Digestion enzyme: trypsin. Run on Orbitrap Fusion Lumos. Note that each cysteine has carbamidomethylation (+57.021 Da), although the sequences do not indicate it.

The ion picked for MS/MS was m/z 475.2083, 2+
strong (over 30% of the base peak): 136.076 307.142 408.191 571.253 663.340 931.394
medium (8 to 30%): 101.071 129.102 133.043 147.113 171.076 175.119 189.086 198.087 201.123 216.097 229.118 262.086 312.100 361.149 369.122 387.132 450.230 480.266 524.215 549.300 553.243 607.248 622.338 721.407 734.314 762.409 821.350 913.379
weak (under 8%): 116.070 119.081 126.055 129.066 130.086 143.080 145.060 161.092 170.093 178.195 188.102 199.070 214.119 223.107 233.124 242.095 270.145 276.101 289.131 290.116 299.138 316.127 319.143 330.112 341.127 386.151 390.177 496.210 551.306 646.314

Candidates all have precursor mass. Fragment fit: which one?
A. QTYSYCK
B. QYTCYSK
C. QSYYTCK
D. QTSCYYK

C fits best. Number of matched b and y ions: 3 for A, 2 for B, 7 for C and 2 for D.

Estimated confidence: 0.99
Fragment matches: 101.07 is a1, 129.10 is y1-H2O, 130.09 is y1-NH3, 133.04 is imm C(cam), 136.08 is imm Y, 147.11 is y1, 188.10 is a2, 198.09 is b2-H2O, 199.07 is b2-NH3, 216.10 is b2, 262.09 is int. TC, 289.13 is y2-H2O, 290.12 is y2-NH3, 307.14 is y2, 361.15 is b3-H2O, 390.18 is y3-H2O, 408.19 is y3, 524.22 is b4-H2O, 553.24 is y4-H2O, 571.25 is y4, 734.31 is y5, 821.35 is y6
Probable second peptide in the scan: VEVAAPAHR (2+), giving 175.12 is y1, 229.12 is b2, 480.27 is y4, 551.31 is y5, 622.34 is y6, 721.41 is y7